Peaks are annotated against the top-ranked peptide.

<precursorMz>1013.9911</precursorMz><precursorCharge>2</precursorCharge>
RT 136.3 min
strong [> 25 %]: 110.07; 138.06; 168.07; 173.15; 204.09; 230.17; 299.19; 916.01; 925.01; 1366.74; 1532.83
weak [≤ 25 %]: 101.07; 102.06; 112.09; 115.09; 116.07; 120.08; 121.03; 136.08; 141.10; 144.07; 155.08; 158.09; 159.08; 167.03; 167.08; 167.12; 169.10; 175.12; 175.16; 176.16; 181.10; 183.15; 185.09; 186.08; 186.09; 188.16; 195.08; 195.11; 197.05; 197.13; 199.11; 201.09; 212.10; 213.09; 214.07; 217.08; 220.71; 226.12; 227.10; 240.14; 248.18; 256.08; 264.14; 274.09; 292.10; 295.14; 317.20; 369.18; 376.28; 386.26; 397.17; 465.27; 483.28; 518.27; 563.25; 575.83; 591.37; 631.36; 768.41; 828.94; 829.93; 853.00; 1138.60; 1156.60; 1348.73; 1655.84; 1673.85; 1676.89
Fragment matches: 175.12: y1 +R; 518.27: y6; 631.36: y7 +L; 768.41: y8 +H; 1156.60: y12; 1366.74: y14 +PI; 397.17: b1 +[TMT6plex]-S[Phospho]; 158.09: y1-NH3; 1138.60: y12-H2O; 1348.73: y14-H2O; 1532.83: y16-H3PO4; 563.25: b3-H3PO4; 369.18: a1; 110.07: imm. H; 112.09: imm. R-NH3; 230.17: intact tag
Plausible peptides: {"[TMT6plex]-S[Phospho]PS[Phospho]PISTLSHLAGSAGR": 0.85, "none of these": 0.15}
Mods: a TMT 6/10/11-plex tag on the N-terminus, phosphorylation on S1 and phosphorylation on S3
Monoisotopic mass: 2025.9489 Da
Error: +9.3 ppm
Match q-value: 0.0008
Organism: Mus musculus
Precursor neutral mass: 2025.968 Da
Residues whose order the peaks leave open: P2-S3, P4-I5, S6-S9, A12-G16

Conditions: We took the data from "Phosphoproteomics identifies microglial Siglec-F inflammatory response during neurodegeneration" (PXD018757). The sample was obtained from Mus musculus. The sample: method: TMT labelled, phosphopeptide enrichment, LC-MS/MS. Enzyme: trypsin. Peptide fragmentation: HCD.